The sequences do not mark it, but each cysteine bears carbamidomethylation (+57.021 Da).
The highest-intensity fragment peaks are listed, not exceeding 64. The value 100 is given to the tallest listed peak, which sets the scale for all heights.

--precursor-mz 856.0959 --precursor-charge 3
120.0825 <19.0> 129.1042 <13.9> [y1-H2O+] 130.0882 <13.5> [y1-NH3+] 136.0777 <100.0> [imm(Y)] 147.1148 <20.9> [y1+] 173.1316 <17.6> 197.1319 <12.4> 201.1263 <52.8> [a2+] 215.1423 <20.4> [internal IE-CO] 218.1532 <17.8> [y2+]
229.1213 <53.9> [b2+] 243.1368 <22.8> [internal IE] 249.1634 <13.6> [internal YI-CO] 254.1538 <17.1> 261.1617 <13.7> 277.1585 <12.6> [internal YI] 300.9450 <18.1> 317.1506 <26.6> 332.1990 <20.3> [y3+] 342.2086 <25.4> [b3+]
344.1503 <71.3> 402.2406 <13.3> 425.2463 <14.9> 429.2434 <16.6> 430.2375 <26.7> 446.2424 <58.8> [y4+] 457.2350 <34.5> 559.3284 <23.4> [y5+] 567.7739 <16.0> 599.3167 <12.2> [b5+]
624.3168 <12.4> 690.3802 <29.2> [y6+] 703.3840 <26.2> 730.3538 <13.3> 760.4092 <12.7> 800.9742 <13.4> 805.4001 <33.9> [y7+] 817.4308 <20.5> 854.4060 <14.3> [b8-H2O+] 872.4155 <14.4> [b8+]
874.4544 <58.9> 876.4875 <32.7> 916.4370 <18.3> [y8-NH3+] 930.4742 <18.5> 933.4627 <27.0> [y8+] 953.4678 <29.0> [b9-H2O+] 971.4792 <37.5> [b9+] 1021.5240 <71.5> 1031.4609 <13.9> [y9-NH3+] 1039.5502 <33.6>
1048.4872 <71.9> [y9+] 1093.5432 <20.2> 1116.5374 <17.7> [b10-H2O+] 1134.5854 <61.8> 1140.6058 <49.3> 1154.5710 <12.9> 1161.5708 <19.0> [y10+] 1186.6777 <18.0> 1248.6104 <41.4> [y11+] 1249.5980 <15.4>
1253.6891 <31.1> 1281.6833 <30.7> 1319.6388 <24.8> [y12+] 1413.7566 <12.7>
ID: IDIEQDGTVYIASLDQDMINNAK
ID confidence: very high
Could also be: none
PTMs: none; Bond coverage: 17 of 22; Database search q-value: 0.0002; From protein: Polyribonucleotide nucleotidyltransferase (pnp, A0A1D2KHP7); Observed mass: 2565.266 Da

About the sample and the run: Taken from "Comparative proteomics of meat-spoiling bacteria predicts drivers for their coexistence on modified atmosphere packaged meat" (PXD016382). Sample conditions: material: bacterial cells; medium: meat simulation medium; time: exponential growth phase. The protease here was trypsin. The spectra come from Q Exactive HF-X, and fragmentation was by HCD.